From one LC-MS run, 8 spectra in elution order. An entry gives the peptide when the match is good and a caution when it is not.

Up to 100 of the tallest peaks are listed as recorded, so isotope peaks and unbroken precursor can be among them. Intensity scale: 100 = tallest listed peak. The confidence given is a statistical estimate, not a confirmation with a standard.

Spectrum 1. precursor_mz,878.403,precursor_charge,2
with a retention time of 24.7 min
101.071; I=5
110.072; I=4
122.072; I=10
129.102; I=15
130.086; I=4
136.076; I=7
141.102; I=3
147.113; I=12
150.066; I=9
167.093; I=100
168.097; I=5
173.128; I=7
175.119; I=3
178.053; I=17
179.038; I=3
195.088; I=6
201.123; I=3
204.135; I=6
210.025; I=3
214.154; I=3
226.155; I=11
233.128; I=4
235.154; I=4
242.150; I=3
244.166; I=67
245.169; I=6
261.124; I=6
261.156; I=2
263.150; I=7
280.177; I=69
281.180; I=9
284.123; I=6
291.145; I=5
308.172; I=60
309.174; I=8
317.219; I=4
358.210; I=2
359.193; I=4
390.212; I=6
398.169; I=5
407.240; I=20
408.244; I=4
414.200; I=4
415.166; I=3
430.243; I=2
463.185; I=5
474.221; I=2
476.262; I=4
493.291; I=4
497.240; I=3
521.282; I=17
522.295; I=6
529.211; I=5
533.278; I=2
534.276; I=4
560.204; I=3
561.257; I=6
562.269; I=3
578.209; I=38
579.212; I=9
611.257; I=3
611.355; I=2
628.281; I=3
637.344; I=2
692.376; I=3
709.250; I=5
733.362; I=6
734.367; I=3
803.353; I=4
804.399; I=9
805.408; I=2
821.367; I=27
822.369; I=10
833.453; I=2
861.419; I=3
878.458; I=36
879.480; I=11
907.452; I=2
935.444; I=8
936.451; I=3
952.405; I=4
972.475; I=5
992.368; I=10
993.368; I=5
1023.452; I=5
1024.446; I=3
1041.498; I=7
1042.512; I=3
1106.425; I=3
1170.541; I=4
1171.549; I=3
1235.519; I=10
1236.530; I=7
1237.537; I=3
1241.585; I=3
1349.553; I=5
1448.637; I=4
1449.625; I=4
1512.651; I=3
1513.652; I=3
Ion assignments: 110.072 (Imm-H); 129.102 (y1-H2O); 130.086 (y1-NH3); 136.076 (Imm-Y); 147.113 (y1); 226.155 (y2-H2O); 244.166 (y2); 245.169 (y2 iso1); 359.193 (y3); 463.185 (int PYSD); 474.221 (y4); 561.257 (y5); 578.209 (int PYSDD); 579.212 (int PYSDD iso1); 733.362 (b6); 734.367 (b6 iso1); 803.353 (y7-H2O); 804.399 (b7); 805.408 (b7 iso1); 821.367 (y7); 822.369 (y7 iso1); 907.452 (a8); 935.444 (b8); 936.451 (b8 iso1); 952.405 (y8); 1023.452 (y9); 1512.651 (b13); 1513.652 (b13 iso1)
Suggested sequence: (+43.01)-HLVNPEAMPYSDDPK
Confidence in the match: very weak, 25%

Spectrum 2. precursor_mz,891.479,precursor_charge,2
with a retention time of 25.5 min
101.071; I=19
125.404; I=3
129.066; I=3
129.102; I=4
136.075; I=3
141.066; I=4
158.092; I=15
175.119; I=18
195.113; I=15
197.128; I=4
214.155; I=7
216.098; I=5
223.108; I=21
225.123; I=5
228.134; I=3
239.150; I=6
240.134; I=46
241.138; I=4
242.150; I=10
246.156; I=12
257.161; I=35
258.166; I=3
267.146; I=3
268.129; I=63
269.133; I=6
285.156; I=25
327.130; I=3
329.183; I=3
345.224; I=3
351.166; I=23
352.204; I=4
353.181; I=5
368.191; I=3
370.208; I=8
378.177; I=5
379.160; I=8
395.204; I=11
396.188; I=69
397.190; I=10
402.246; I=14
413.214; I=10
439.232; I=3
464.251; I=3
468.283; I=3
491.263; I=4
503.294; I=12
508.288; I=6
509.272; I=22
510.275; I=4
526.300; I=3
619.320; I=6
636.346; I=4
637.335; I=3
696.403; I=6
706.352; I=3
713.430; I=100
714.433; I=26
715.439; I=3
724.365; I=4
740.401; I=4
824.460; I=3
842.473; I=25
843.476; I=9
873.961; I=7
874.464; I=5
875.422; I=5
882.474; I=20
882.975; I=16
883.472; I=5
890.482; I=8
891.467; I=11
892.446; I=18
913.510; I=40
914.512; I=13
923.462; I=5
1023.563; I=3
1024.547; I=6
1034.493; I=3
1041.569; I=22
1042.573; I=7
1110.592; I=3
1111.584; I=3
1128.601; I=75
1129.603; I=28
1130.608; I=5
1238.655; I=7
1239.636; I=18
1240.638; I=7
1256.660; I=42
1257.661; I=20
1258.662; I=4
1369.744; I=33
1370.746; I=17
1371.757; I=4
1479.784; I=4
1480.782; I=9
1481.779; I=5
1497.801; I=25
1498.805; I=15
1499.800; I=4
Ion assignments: nothing assigned
Suggested sequence: no reliable match

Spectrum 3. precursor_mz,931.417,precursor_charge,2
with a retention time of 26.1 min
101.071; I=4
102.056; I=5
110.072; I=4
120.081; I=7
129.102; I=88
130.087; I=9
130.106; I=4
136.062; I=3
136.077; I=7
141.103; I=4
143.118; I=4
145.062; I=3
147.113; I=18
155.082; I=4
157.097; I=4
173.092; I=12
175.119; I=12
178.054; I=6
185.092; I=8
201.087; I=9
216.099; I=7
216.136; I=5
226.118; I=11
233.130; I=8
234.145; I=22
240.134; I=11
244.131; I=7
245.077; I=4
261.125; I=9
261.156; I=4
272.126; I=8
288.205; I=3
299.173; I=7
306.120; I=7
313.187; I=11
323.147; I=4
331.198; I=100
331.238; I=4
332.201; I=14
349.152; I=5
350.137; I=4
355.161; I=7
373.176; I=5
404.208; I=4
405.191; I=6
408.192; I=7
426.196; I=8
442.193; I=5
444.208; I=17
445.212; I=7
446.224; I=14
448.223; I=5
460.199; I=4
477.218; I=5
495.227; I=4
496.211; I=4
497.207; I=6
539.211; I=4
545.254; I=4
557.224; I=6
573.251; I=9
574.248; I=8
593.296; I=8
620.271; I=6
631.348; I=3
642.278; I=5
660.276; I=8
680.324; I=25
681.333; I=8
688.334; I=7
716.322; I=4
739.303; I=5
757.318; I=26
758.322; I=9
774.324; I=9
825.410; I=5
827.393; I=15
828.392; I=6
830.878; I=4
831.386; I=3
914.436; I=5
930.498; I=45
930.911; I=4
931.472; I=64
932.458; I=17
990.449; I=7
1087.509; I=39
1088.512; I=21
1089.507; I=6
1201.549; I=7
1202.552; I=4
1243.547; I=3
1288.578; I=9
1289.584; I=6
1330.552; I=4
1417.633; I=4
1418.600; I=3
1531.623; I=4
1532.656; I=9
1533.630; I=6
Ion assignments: 102.056 (Imm-E); 120.081 (Imm-F); 129.102 (y1-H2O); 130.087 (y1-NH3); 130.106 (y1-H2O iso1); 136.077 (Imm-Y); 147.113 (y1); 157.097 (int PS-CO); 173.092 (a2); 185.092 (int PS); 201.087 (b2); 216.136 (y2-H2O); 233.130 (int PY-CO); 234.145 (y2); 244.131 (int KD); 245.077 (int DE); 261.125 (int PY); 313.187 (y3-H2O); 331.198 (y3); 332.201 (y3 iso1); 350.137 (int SFD); 408.192 (int PYF); 426.196 (b4-H2O); 444.208 (b4); 445.212 (b4 iso1); 446.224 (y4); 495.227 (int PYFS); 545.254 (a5); 573.251 (b5); 593.296 (y5); 642.278 (b6-H2O); 660.276 (b6); 680.324 (y6); 681.333 (y6 iso1); 757.318 (int PYFSFD); 758.322 (int PYFSFD iso1); 774.324 (b7); 827.393 (y7); 828.392 (y7 iso1); 830.878 (y14++); 831.386 (y14++ iso1); 990.449 (y8); 1087.509 (y9); 1088.512 (y9 iso1); 1089.507 (y9 iso2); 1201.549 (y10); 1202.552 (y10 iso1); 1288.578 (y11); 1289.584 (y11 iso1); 1417.633 (y12); 1532.656 (y13)
Suggested sequence: AEKDESNPYFSFDPSK selected as M+1
Confidence in the match: very strong, 99%

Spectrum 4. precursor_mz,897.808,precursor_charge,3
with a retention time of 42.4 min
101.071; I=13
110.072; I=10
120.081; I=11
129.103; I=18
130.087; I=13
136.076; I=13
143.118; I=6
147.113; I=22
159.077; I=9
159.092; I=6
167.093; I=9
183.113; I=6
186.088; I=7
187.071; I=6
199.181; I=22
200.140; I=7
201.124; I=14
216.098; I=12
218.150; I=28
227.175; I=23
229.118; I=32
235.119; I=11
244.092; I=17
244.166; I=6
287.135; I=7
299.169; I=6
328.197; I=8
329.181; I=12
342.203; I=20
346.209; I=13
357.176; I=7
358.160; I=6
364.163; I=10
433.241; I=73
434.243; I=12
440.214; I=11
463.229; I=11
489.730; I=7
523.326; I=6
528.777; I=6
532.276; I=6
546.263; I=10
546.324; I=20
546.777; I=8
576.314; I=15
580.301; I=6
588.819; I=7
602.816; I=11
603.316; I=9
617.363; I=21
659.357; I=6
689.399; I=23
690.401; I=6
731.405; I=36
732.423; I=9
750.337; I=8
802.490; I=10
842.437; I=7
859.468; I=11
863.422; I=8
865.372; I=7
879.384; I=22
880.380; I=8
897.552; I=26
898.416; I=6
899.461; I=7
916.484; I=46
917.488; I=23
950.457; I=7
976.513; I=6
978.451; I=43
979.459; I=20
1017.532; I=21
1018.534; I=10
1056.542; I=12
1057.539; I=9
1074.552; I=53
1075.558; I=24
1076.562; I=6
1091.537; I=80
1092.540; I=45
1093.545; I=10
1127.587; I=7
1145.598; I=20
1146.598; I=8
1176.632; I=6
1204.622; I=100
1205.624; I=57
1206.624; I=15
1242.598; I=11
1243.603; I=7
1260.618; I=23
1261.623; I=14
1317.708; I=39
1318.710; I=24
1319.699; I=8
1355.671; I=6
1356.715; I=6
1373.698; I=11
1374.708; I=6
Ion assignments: 101.071 (Imm-Q); 110.072 (Imm-H); 129.103 (y1-H2O); 130.087 (y1-NH3); 147.113 (y1); 159.077 (int SA); 186.088 (int GQ); 187.071 (int DA); 199.181 (int LL-CO); 200.140 (y2-H2O); 201.124 (a2); 216.098 (int SQ); 218.150 (y2); 227.175 (int LL); 229.118 (b2); 235.119 (int PH); 244.092 (int DAG); 287.135 (int TGQ); 299.169 (int NAL); 328.197 (y3-H2O); 329.181 (y3-NH3); 342.203 (int EVL); 346.209 (y3); 357.176 (int LDAG); 358.160 (b3); 364.163 (int PHE); 433.241 (y4); 434.243 (y4 iso1); 463.229 (int PHEV); 489.730 (b9++); 528.777 (y11-H2O++); 546.324 (y5); 576.314 (int PHEVL); 602.816 (b11++); 603.316 (b11++ iso1); 617.363 (y6); 659.357 (b12++); 689.399 (int PHEVLL); 690.401 (int PHEVLL iso1); 731.405 (y7); 750.337 (b7); 842.437 (y8-NH3); 859.468 (y8); 879.384 (b8); 899.461 (y9-NH3); 916.484 (y9); 917.488 (y9 iso1); 950.457 (a9); 978.451 (b9); 979.459 (b9 iso1); 1017.532 (y10); 1018.534 (y10 iso1); 1056.542 (y11-H2O); 1057.539 (y11-H2O iso1); 1074.552 (y11); 1075.558 (y11 iso1); 1076.562 (y11 iso2); 1091.537 (b10); 1092.540 (b10 iso1); 1093.545 (b10 iso2); 1127.587 (y12-H2O); 1145.598 (y12); 1146.598 (y12 iso1); 1176.632 (a11); 1204.622 (b11); 1205.624 (b11 iso1); 1206.624 (b11 iso2); 1242.598 (y13-H2O); 1243.603 (y13-H2O iso1); 1260.618 (y13); 1261.623 (y13 iso1); 1317.708 (b12); 1318.710 (b12 iso1); 1373.698 (y14); 1374.708 (y14 iso1)
Suggested sequence: LDESAPHEVLLILDAGTGQNALSQAK selected as M+1
Confidence in the match: very strong, 99%

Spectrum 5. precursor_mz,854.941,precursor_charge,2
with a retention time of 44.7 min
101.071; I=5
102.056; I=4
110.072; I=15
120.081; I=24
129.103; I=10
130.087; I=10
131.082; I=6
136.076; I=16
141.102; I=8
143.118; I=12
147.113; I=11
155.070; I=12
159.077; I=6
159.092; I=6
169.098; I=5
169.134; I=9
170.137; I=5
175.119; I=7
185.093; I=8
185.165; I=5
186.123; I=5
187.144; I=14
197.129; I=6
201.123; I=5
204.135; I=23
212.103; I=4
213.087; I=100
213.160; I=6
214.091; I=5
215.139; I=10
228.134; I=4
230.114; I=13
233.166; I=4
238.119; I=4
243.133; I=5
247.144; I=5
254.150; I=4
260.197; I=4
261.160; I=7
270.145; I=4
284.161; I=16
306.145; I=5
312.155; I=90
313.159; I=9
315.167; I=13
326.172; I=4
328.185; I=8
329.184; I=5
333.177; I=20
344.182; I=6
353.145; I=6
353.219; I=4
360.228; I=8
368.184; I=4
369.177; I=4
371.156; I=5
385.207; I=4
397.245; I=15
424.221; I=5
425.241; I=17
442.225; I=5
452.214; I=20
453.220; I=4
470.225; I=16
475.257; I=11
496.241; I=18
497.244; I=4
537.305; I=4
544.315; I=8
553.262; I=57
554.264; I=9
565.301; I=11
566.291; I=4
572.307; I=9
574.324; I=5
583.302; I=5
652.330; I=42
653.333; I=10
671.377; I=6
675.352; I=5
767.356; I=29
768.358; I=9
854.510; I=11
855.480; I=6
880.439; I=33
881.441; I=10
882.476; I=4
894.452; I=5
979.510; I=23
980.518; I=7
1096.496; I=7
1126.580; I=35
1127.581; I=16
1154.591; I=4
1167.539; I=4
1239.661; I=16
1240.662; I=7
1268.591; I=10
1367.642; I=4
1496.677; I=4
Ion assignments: 120.081 (Imm-F); 129.103 (y1-H2O); 130.087 (y1-NH3); 131.082 (a2); 136.076 (Imm-Y); 147.113 (y1); 159.077 (b2); 228.134 (a3); 238.119 (b3-H2O); 312.155 (int PDV); 313.159 (int PDV iso1); 315.167 (y2-H2O); 328.185 (int DVI); 333.177 (y2); 353.145 (b4-H2O); 360.228 (int VIF); 371.156 (b4); 385.207 (int LDVG); 425.241 (int PDVI); 452.214 (b5-H2O); 453.220 (b5-H2O iso1); 470.225 (b5); 475.257 (int DVIF); 496.241 (y3); 497.244 (y3 iso1); 553.262 (y4); 554.264 (y4 iso1); 565.301 (b6-H2O); 572.307 (int PDVIF); 652.330 (y5); 653.333 (y5 iso1); 671.377 (int PDVIFV); 767.356 (y6); 768.358 (y6 iso1); 880.439 (y7); 881.441 (y7 iso1); 979.510 (y8); 980.518 (y8 iso1); 1126.580 (y9); 1127.581 (y9 iso1); 1239.661 (y10); 1240.662 (y10 iso1)
Suggested sequence: GTPDVIFVLDVGYE(+57.02)K
Confidence in the match: moderate, 75%

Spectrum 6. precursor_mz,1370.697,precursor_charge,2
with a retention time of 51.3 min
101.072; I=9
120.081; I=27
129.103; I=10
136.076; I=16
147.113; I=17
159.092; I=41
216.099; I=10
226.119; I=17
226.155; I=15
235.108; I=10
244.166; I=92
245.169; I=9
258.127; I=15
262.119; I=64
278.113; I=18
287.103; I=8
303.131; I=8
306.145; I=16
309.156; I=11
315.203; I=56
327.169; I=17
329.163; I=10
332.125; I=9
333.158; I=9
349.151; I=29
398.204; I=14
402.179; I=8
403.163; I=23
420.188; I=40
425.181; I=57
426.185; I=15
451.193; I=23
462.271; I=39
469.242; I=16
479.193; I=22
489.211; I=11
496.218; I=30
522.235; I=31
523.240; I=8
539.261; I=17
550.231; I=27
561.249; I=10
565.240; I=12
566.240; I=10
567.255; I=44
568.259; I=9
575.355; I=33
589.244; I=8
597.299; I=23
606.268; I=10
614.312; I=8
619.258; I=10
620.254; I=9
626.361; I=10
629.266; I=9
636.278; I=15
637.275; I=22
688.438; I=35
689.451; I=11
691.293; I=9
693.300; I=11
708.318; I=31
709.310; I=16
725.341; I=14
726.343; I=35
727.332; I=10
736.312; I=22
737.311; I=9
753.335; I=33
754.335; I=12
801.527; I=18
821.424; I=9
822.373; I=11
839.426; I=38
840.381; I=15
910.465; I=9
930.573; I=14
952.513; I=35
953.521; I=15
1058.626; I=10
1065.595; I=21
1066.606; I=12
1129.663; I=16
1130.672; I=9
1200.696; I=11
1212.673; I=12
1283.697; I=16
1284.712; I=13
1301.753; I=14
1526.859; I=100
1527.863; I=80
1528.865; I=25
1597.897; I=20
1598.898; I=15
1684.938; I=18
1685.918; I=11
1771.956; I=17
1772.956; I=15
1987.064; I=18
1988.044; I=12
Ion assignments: 101.072 (Imm-Q); 120.081 (Imm-F); 129.103 (y1-H2O); 136.076 (Imm-Y); 147.113 (y1); 159.092 (Imm-W); 216.099 (int SQ); 226.119 (int PQ); 226.155 (y2-H2O); 235.108 (int YA); 244.166 (y2); 245.169 (y2 iso1); 262.119 (b2); 278.113 (int NY); 303.131 (int SQS); 306.145 (int YAA); 309.156 (int PQT-H2O); 315.203 (y3); 327.169 (int PQT); 329.163 (int AAW); 349.151 (int NYA); 398.204 (int APQT); 402.179 (int WSQ); 420.188 (int NYAA); 425.181 (b3); 426.185 (b3 iso1); 462.271 (y4); 469.242 (int PQTAA); 479.193 (b4-NH3); 489.211 (int WSQS); 496.218 (b4); 539.261 (a5); 550.231 (b5-NH3); 567.255 (b5); 568.259 (b5 iso1); 575.355 (y5); 597.299 (int PQTAAQ); 688.438 (y6); 725.341 (a6); 726.343 (a6 iso1); 736.312 (b6-NH3); 737.311 (b6-NH3 iso1); 753.335 (b6); 754.335 (b6 iso1); 801.527 (y7); 930.573 (y8); 1058.626 (y9); 1129.663 (y10); 1130.672 (y10 iso1); 1200.696 (y11); 1301.753 (y12); 1526.859 (y14); 1527.863 (y14 iso1); 1528.865 (y14 iso2); 1597.897 (y15); 1598.898 (y15 iso1); 1684.938 (y16); 1771.956 (y17); 1772.956 (y17 iso1); 1987.064 (y19)
Suggested sequence: FNYAAWSQSSAPQTAAQEILLFAPK selected as M+1
Confidence in the match: very strong, 98%

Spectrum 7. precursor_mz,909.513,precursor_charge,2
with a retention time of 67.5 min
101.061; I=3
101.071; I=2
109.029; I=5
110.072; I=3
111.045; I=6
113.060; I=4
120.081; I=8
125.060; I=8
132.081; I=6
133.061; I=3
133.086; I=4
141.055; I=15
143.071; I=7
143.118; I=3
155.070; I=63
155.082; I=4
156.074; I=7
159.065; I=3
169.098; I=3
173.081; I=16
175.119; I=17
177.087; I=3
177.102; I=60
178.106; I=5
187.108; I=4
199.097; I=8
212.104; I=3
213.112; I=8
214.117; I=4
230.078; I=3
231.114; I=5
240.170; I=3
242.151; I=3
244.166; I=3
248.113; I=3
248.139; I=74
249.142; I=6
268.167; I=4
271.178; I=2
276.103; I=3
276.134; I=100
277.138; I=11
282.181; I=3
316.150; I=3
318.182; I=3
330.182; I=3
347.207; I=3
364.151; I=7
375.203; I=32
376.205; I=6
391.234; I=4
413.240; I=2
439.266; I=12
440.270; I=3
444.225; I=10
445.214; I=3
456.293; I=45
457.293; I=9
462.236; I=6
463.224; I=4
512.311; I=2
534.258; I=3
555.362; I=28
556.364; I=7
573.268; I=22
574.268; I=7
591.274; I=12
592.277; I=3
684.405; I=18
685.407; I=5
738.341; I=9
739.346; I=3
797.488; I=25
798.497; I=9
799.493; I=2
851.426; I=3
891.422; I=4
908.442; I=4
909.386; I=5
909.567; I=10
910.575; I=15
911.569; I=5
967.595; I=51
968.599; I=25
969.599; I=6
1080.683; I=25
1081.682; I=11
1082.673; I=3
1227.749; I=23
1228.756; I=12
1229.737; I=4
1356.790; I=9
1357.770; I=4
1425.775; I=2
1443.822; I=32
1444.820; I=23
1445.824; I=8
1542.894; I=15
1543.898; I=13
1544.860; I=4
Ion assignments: 120.081 (Imm-F); 169.098 (int PA); 175.119 (y1); 177.102 (a1); 178.106 (a1 iso1); 187.108 (int VS); 248.139 (a2); 249.142 (a2 iso1); 268.167 (int VPA); 271.178 (y2-NH3); 276.134 (b2); 277.138 (b2 iso1); 282.181 (int PAL); 316.150 (int VSE); 318.182 (int FLG); 347.207 (a3); 364.151 (int SEF); 375.203 (b3); 376.205 (b3 iso1); 413.240 (int GLLE); 439.266 (y4-NH3); 440.270 (y4-NH3 iso1); 444.225 (b4-H2O); 456.293 (y4); 457.293 (y4 iso1); 462.236 (b4); 555.362 (y5); 556.364 (y5 iso1); 573.268 (b5-H2O); 574.268 (b5-H2O iso1); 591.274 (b5); 592.277 (b5 iso1); 684.405 (y6); 685.407 (y6 iso1); 738.341 (b6); 739.346 (b6 iso1); 797.488 (y7); 798.497 (y7 iso1); 799.493 (y7 iso2); 851.426 (b7); 967.595 (y9); 968.599 (y9 iso1); 969.599 (y9 iso2); 1080.683 (y10); 1081.682 (y10 iso1); 1227.749 (y11); 1228.756 (y11 iso1); 1356.790 (y12); 1443.822 (y13); 1444.820 (y13 iso1); 1445.824 (y13 iso2); 1542.894 (y14); 1543.898 (y14 iso1)
Suggested sequence: (+57.02)-FAVSEFLGLLEVPALR
Confidence in the match: moderate, 70%

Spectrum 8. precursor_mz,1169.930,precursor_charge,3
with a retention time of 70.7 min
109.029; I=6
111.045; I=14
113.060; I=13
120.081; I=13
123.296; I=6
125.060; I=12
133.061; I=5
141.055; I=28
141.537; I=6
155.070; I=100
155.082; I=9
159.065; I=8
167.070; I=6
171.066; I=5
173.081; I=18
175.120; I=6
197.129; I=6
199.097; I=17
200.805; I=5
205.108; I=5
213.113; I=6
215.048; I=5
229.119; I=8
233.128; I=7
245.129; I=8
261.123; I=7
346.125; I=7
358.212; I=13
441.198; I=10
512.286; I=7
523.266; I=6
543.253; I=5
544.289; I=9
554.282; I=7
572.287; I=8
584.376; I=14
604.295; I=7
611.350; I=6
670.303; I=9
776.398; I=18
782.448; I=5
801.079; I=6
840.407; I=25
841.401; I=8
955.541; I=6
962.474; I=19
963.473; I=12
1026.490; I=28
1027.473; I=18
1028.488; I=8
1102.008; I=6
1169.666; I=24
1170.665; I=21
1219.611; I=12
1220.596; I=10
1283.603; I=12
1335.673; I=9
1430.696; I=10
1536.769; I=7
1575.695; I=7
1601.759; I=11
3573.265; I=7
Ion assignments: 120.081 (Imm-F); 175.120 (y1); 229.119 (b2); 346.125 (int DET); 358.212 (int LPF); 441.198 (b4-H2O); 523.266 (y4); 554.282 (b5-H2O); 572.287 (b5); 670.303 (y5); 840.407 (y7); 1026.490 (y8); 1430.696 (y12)
Suggested sequence: LDETLPFLATVGSTSPYIGLFGTVWGIM(+15.99)NSFR selected as M+2
Confidence in the match: strong, 90%

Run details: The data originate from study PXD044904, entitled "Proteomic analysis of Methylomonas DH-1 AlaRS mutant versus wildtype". This one is from Methylomonas sp. The sample: strain: DH-1; material: cells; medium: nitrate mineral salts medium with 20% methane. Digestion: trypsin. The peptide ions were fragmented by HCD; the mass spectrometer was Q Exactive Plus.